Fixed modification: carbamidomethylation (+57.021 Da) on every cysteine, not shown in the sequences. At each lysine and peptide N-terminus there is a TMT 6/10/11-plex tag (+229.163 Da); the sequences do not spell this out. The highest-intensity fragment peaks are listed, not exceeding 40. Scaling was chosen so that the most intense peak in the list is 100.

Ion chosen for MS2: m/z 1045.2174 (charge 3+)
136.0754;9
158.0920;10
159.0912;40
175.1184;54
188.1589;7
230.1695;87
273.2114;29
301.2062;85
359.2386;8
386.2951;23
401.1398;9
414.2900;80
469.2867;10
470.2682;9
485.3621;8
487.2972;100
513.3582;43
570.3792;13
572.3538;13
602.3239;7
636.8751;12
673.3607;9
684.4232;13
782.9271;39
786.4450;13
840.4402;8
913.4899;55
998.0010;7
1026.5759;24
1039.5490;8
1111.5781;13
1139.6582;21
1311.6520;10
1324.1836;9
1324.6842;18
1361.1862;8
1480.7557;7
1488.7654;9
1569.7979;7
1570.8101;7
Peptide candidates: {"AIVGNNDLLWEDYEEKLADQALR": "99%"}
Monoisotopic mass: 3132.6497 Da
Error: -6.2 ppm
Matched intensity: 94%
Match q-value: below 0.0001
Protein: Bridging integrator 2 (Bin2, D3Z6Q9)
Order not fixed by the main ion series: N6-D7, W10-E11, Y13-E14, A21-L22
Fragment matches:
175.12 y(1)
359.24 y(3)
487.30 y(4)
602.32 y(5)
673.36 y(6)
786.45 y(7)
572.35 y(8)(2+)
636.88 y(9)(2+)
782.93 y(11)(2+)
840.44 y(12)(2+)
998.00 y(14)(2+)
301.21 b(1)
414.29 b(2)
513.36 b(3)
570.38 b(4)
684.42 b(5)
913.49 b(7)
1026.58 b(8)
1139.66 b(9)
1569.80 b(12)
1324.18 b(19)(2+)
158.09 y(1)-NH3
469.29 y(4)-H2O
470.27 y(4)-NH3
273.21 a(1)
386.30 a(2)
485.36 a(3)
1039.55 parent-NH3(3+)
401.14 internal-GNND
136.08 immonium Y
159.09 immonium W
230.17 cleaved tag
1324.68 b(19)(2+) 13C
1570.81 b(12) 13C

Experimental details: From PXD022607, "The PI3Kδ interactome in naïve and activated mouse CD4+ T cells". The sample originates from Mus musculus. Conditions of this sample: material: CD4+ T cell blasts; extract: streptavidin affinity purification; mixed: p110δ-AviTag vs control pull-down, unstimulated vs TCR-stimulated. Digestion protease: trypsin. Run on Q Exactive Plus, fragmented with HCD.